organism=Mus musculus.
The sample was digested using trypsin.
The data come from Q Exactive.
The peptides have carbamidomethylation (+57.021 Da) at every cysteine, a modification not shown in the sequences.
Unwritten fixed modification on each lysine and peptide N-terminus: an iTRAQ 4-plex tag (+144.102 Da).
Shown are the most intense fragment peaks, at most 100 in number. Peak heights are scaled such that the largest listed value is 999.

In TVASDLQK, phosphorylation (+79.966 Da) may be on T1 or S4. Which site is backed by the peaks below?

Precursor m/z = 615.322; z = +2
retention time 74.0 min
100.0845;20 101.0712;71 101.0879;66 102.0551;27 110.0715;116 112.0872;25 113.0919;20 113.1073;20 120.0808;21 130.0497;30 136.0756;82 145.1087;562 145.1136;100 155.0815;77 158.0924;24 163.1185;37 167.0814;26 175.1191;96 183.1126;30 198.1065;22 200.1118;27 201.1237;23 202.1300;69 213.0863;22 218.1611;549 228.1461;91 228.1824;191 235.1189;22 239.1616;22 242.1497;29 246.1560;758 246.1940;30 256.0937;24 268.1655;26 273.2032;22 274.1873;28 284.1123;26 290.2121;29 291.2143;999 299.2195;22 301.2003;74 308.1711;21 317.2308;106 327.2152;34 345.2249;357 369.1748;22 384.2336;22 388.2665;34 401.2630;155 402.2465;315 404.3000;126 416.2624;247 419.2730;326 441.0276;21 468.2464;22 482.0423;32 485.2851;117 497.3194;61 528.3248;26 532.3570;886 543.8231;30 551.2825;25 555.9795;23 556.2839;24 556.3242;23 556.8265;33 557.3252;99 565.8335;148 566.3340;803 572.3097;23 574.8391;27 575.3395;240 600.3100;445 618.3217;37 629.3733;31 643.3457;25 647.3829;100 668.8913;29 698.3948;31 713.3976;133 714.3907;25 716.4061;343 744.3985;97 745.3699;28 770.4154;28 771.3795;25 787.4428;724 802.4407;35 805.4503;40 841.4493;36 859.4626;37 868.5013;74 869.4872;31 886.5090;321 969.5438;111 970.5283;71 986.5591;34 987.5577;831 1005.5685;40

The site that agrees with b1 at 246.1560, b2 at 345.2249 and b3 at 416.2624 is S4 and not T1. The residue carrying it is S4: TVAS[Phospho]DLQK.

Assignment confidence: very strong, 99%
Peak identities: 101.0712 Q immonium; 145.1087 cleaved tag; 218.1611 a1; 242.1497 int. LQ; 246.1560 b1; 273.2032 y1-H2O; 274.1873 y1-NH3; 291.2143 y1; 317.2308 a2; 327.2152 b2-H2O; 345.2249 b2; 388.2665 a3; 401.2630 y2-H2O; 402.2465 y2-NH3; 416.2624 b3; 419.2730 y2; 485.2851 b4-H3PO4; 532.3570 y3; 566.3340 prec-H3PO4^2; 600.3100 b5-H3PO4; 629.3733 y4-H2O; 647.3829 y4; 713.3976 b6-H3PO4; 716.4061 y5-H3PO4; 787.4428 y6-H3PO4; 841.4493 b7-H3PO4; 886.5090 y7-H3PO4